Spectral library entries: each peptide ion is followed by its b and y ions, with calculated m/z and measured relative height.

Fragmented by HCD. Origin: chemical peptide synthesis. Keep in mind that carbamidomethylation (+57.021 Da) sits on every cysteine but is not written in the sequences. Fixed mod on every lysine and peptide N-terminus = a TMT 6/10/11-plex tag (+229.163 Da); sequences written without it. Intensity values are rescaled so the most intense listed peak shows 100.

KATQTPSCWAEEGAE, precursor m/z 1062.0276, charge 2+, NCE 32
148.060 12 y_1
219.098 6 y_2
405.162 6 y_4
586.856 15 b_7^2
587.428 21 b_1
605.241 4 y_6
658.465 12 b_2
666.871 88 b_8^2
759.513 12 b_3
759.911 71 b_9^2
795.429 93 b_10^2
859.950 100 b_11^2
887.571 38 b_4
924.472 59 b_12^2
952.982 54 b_13^2
1135.436 6 y_10
1172.704 10 b_7
1332.735 16 b_8
1518.814 8 b_9
1589.851 6 b_10

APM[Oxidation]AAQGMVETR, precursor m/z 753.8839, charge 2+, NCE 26
175.119 13 y_1
276.167 56 y_2
301.207 100 b_1
398.260 1 b_2
405.209 3 y_3
504.278 2 y_4
545.295 3 b_3
603.784 46 y_11^2
616.333 4 b_4
635.318 2 y_5
687.370 6 b_5
692.340 5 y_6
815.428 5 b_6
820.398 6 y_7
872.450 3 b_7
891.435 6 y_8
962.472 8 y_9
1003.490 7 b_8
1102.559 7 b_9
1206.561 61 y_11
1231.601 28 b_10
1332.649 5 b_11

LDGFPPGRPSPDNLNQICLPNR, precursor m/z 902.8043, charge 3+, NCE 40
175.119 74 y_1
289.162 4 y_2
343.254 73 b_1
386.215 38 y_3
458.281 84 b_2
499.299 16 y_4
515.303 65 b_3
535.303 9 b_8^2
659.329 23 y_5
662.371 100 b_4
733.385 46 b_12^2
759.424 13 b_5
772.413 15 y_6
790.407 22 b_13^2
846.949 7 b_14^2
900.472 10 y_7
903.970 22 b_15^2
913.498 9 b_7
968.000 15 b_16^2
1014.515 27 y_8
1023.021 13 y_18^2
1104.557 8 b_18^2
1125.066 31 y_20^2
1127.599 9 y_9
1182.579 7 y_21^2
1241.642 46 y_10
1266.647 5 b_21^2
1453.722 10 y_12
1637.806 16 y_14

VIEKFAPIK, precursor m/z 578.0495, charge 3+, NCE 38
293.710 5 y_3^2
329.239 44 b_1
376.276 46 y_1
442.323 15 b_2
464.815 39 b_4^2
489.360 8 y_2
538.349 51 b_5^2
571.365 21 b_3
573.868 88 b_6^2
581.392 25 y_6^2
586.413 100 y_3
622.394 7 b_7^2
645.913 17 y_7^2
657.450 26 y_4
678.936 11 b_8^2
702.455 35 y_8^2
804.518 14 y_5
928.623 3 b_4
1075.692 3 b_5
1146.729 6 b_6

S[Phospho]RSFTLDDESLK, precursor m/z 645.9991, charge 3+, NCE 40
376.276 100 y_1
394.189 4 b_4^2
397.169 3 b_1
489.360 38 y_2
576.392 57 y_3
705.434 32 y_4
820.461 23 y_5
935.488 20 y_6
1048.572 5 y_7

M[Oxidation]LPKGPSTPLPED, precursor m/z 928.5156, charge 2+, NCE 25
360.140 37 y_3
377.206 6 b_1
473.224 1 y_4
490.290 11 b_2
570.277 16 y_5
593.357 2 b_7^2
643.881 21 b_8^2
671.325 2 y_6
740.416 1 y_12^2
748.949 100 b_10^2
797.476 2 b_11^2
855.409 2 y_8
861.997 22 b_12^2
912.431 3 y_9
944.600 3 b_4
1001.622 2 b_5
1286.754 8 b_8
1366.742 5 y_11
1479.826 1 y_12
1496.891 5 b_10

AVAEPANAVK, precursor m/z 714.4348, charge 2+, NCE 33
301.207 38 b_1
376.276 77 y_1
400.276 43 b_2
471.313 31 b_3
475.344 18 y_2
546.381 13 y_3
600.355 92 b_4
660.424 7 y_4
697.408 9 b_5
768.445 8 b_6
828.514 100 y_6
882.488 15 b_7
953.525 7 b_8
957.557 13 y_7
1028.594 29 y_8
1052.594 22 b_9
1127.662 15 y_9

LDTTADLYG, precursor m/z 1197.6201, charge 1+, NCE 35
343.254 21 b_1
458.281 72 b_2
559.329 18 b_3
660.377 21 b_4
731.414 11 b_5
846.441 100 b_6
959.525 11 b_7
1122.588 2 b_8

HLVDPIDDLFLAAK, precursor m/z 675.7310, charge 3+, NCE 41
240.660 2 b_2^2
290.194 2 b_3^2
347.708 33 b_4^2
367.229 22 b_1
376.276 30 y_1
396.234 31 b_5^2
447.313 50 y_2
452.776 4 b_6^2
480.313 26 b_2
510.290 11 b_7^2
518.350 62 y_3
567.803 45 b_8^2
579.382 30 b_3
624.345 1 b_9^2
631.434 30 y_4
694.409 100 b_4
778.502 14 y_5
791.461 7 b_5
904.545 3 b_6
1019.572 4 b_7
1121.640 1 y_8
1134.599 24 b_8
1247.683 3 b_9

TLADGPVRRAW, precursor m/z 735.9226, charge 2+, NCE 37
205.097 2 y_1
331.218 14 b_1
421.243 25 y_7^2
432.235 10 y_3
444.302 10 b_2
515.339 9 b_3
520.309 2 b_8^2
598.359 8 b_9^2
630.366 100 b_4
633.878 8 b_10^2
687.387 7 b_5
841.479 78 y_7
883.509 3 b_7
956.506 3 y_8
1027.543 2 y_9
1039.610 4 b_8

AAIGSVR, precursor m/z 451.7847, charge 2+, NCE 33
175.119 100 y_1
274.187 6 y_2
301.207 23 b_1
361.219 3 y_3
372.244 28 b_2
418.241 11 y_4
485.328 27 b_3
531.325 9 y_5
542.350 38 b_4
602.362 26 y_6
629.382 90 b_5
728.450 23 b_6

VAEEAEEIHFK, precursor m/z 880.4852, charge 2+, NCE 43
329.239 77 b_1
376.276 100 y_1
400.276 42 b_2
523.344 90 y_2
529.318 58 b_3
658.361 60 b_4
660.403 58 y_3
729.398 41 b_5
773.487 15 y_4
858.441 62 b_6
902.530 3 y_5
987.483 91 b_7
1100.567 23 b_8
1237.626 6 b_9

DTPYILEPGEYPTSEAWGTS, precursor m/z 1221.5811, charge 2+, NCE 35
207.098 3 y_2
345.197 14 b_1
446.245 27 b_2
450.198 6 y_4
706.361 32 b_4
819.445 57 b_5
932.529 45 b_6
935.411 6 y_9
1061.572 100 b_7
1098.474 3 y_10
1344.688 16 b_10
1381.591 6 y_13
1507.752 13 b_11